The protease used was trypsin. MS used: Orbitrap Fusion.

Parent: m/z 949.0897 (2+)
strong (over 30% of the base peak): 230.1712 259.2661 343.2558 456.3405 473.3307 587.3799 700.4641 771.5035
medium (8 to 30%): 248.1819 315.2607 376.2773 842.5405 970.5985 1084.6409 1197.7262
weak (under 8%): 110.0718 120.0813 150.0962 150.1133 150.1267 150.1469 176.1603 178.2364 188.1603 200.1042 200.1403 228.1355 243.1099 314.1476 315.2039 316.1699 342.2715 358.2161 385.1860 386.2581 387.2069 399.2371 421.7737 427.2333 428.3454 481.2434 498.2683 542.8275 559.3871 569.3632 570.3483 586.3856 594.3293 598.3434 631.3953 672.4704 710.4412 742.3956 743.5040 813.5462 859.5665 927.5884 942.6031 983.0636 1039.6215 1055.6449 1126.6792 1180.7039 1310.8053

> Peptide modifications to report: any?
Yes. The peptide carries the following: a TMT 6/10/11-plex tag on the N-terminus and a TMT 6/10/11-plex tag on K13.

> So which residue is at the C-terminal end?
K = lysine.

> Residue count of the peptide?
Residues: 13.

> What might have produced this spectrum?
(+229.16)-ILMLAAQNILNPK(+229.16)
Estimated confidence: very high, 99%
Other possibilities: n/a

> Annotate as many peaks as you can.
200.1042: internal AQ
200.1403: internal NI-CO
228.1355: internal NI
230.1712: intact tag
243.1099: internal QN
314.1476: internal AQN
315.2607: a(1)
316.1699: internal MLA
343.2558: b(1)
358.2161: internal LML
376.2773: y(1)
385.1860: internal AAQN
387.2069: internal MLAA
427.2333: internal AQNI
428.3454: a(2)
456.3405: b(2)
473.3307: y(2)
559.3871: a(3)
569.3632: y(3)-H2O
570.3483: y(3)-NH3
587.3799: b(3)
672.4704: a(4)
700.4641: b(4)
743.5040: a(5)
771.5035: b(5)
813.5462: y(5)
842.5405: b(6)
927.5884: y(6)
942.6031: a(7)
970.5985: b(7)
1055.6449: y(7)
1084.6409: b(8)
1126.6792: y(8)
1180.7039: b(9)-NH3
1197.7262: b(9)
1310.8053: b(10)

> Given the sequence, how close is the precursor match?
The computed m/z is 949.0891; the error is therefore +0.6 ppm.

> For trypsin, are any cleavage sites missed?
None.

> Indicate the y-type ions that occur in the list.
y1, y2, y5, y6, y7 and y8.

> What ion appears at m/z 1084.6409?
Identity of m/z 1084.6409: b(8) - the first 8 residues (ILMLAAQN), charge 1+.